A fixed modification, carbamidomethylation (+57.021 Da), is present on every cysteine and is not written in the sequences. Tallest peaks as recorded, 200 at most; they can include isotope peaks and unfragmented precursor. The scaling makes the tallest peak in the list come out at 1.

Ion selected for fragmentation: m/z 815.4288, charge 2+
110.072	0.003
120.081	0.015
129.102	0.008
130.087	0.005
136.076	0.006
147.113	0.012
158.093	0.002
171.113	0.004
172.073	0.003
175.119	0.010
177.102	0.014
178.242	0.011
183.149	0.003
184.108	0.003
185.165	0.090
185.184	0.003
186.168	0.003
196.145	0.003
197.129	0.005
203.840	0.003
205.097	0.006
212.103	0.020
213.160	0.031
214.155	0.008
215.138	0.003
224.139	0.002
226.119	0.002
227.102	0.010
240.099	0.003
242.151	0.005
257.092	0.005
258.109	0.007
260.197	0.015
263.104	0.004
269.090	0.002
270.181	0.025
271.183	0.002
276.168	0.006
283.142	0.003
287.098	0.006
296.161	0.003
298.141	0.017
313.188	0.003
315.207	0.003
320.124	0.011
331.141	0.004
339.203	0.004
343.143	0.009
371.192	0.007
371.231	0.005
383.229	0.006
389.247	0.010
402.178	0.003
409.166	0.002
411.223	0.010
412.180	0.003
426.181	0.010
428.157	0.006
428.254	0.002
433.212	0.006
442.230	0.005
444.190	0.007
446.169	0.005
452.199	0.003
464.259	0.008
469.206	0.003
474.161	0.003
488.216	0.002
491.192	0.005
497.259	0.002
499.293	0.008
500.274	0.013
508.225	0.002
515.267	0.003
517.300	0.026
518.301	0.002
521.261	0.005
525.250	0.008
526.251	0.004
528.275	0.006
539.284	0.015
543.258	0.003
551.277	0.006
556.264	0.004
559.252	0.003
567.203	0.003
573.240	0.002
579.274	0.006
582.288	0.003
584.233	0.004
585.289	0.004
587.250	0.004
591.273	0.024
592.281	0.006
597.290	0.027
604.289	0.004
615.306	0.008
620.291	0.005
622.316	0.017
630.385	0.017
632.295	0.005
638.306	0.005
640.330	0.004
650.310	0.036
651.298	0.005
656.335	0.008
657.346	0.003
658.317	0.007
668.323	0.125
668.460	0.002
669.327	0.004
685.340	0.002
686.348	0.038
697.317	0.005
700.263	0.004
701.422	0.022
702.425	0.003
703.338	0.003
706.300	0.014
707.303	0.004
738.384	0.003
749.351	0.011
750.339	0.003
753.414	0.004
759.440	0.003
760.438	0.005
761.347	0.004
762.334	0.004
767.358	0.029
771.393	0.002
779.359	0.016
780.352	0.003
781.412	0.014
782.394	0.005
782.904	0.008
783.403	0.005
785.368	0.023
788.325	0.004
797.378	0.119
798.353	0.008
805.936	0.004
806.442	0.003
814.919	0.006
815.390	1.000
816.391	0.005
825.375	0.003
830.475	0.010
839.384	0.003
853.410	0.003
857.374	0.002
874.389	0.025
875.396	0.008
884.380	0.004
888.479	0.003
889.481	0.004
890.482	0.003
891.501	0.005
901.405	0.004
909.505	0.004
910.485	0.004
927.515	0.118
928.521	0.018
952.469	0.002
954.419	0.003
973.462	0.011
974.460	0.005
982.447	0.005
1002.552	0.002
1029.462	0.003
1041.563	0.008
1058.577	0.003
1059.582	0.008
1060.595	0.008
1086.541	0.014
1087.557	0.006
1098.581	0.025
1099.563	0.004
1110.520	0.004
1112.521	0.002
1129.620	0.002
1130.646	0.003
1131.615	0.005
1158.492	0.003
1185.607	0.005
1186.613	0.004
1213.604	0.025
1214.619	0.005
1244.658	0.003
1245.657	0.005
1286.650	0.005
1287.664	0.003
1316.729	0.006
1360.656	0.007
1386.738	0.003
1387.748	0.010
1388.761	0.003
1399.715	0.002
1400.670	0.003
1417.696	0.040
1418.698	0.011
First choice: VIGFDGNPEAIQEIK
How sure: almost certain
Mods: none; Elemental formula: C73H116N18O24; Monoisotopic mass: 1628.8410 Da; Intensity explained: 29%; Cleavages seen: 13 of 14; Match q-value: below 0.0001; Precursor neutral mass: 1628.843 Da; Order taken from the database: V1-I2
Assignments:
internal PEAIQE 668.323
y8 927.515
a2 185.165
y13 1417.696
b2 213.160
y4 517.300
y11 1213.604
y10 1098.581
b3 270.181
y6 701.422
y8+i 928.521
y5 630.385
internal PEA 298.141
internal PEAIQ 539.284
y2 260.197
Imm-F 120.081
y4-NH3 500.274
y1 147.113
internal GFD 320.124
y13+i 1418.698
internal PEAI 411.223
y3 389.247
y7 830.475
y9 1041.563
y1-H2O 129.102
y4-H2O 499.293
y8(2+) 464.259
internal IQE 371.192
y12 1360.656
internal IGFD 433.212
internal DGN 287.098
y3-H2O 371.231
internal EAIQ 442.230
y1-NH3 130.087
b8-H2O 782.394
b10-H2O 982.447
y8-NH3 910.485
internal PEAIQE+i 669.327
y8-H2O 909.505
b7 703.338
y6+i 702.425
y13-NH3 1400.670
internal NPEA 412.180
a2+i 186.168
b3+i 271.183
y4+i 518.301
b7-H2O 685.340
Probable second peptide in the scan: QIAANAGLEGSVIVER, 2+, precursor 813.95. Ions: y1 175.119, b2 242.151, b3 313.188, y7 759.440, y8 888.479, y11 1129.620

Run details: Sampled organism(s): Moorella thermoacetica ATCC 39073. Conditions of this sample: strain: ATCC 39073. Peptides were generated by digestion with trypsin. Fragmentation by HCD; spectra measured on Orbitrap Fusion Lumos.